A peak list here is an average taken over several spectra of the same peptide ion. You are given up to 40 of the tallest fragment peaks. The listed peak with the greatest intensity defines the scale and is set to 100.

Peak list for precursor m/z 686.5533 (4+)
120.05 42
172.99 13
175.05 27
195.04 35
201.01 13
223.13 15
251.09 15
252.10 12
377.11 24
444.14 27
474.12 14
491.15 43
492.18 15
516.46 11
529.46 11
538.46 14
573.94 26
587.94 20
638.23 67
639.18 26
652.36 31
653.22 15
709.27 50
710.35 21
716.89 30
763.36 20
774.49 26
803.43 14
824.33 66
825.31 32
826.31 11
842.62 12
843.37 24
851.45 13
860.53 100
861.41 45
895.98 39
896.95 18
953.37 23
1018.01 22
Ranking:
* GHGFAHRPQSVEEDGDAEDAFNAMR (high, 99%)
Share of listed intensity explained: 77%
Fragment matches:
175.05,y1
377.11,y3
491.15,y4
638.23,y5
709.27,y6
824.33,y7
953.37,y8
195.04,b2
763.36,b7
538.46,b10 2+
587.94,b11 2+
652.36,b12 2+
716.89,b13 2+
774.49,b14 2+
860.53,b16 2+
573.94,b16 3+
895.98,b17 2+
1018.01,b19 2+
474.12,y4-NH3
843.37,b8-NH3
120.05,Imm-F
492.18,y4 isotope
639.18,y5 isotope
710.35,y6 isotope
825.31,y7 isotope

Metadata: Species: Zea mays. Fragment ions were generated by HCD. Fragment tolerance: 0.5 m/z.